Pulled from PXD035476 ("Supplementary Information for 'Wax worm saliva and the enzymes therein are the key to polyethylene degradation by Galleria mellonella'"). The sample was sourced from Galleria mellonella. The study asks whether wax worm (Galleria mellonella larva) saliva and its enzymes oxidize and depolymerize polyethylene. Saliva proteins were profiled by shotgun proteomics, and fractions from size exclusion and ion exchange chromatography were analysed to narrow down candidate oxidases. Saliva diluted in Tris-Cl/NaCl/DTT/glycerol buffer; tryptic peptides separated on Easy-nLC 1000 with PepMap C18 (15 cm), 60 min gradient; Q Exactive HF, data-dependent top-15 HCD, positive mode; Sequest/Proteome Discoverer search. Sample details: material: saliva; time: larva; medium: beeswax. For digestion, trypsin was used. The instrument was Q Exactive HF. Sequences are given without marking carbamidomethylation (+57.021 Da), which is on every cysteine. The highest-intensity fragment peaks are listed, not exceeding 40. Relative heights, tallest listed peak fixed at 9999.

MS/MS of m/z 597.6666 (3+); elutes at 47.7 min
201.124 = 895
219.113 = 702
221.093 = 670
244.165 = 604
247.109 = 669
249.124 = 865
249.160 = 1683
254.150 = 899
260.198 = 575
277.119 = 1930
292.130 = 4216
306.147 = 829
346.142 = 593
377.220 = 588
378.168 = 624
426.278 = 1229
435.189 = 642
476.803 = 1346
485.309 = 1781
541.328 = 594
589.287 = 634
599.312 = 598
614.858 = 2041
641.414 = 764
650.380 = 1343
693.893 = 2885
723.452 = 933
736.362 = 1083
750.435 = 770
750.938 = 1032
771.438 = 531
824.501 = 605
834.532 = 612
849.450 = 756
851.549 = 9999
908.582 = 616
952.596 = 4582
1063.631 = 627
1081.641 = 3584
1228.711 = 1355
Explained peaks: internal-LS (201.124); internal-AF (219.113); internal-GY (221.093); internal-FE-CO (249.124); y2 (260.198); internal-FE (277.119); b3 (292.130); internal-SAF (306.147); internal-FET (378.168); y8(2+) (426.278); internal-SAFE (435.189); y9(2+) (476.803); y5 (485.309); y10(2+) (541.328); y11(2+) (614.858); y6 (641.414); y12(2+) (650.380); y13(2+) (693.893); y14(2+) (750.435); y14(2+) isotope (750.938); y8 (851.549); y9 (952.596); y10-H2O (1063.631); y10 (1081.641); y11 (1228.711)
Likeliest peptide: AGYLSAFETPLRPGALK
Posterior probability: 99%
Mods: none; Elemental formula: C83H131N21O23; Calculated mass: 1789.9727 Da; Matched intensity: 80%; Bond coverage: 10 of 16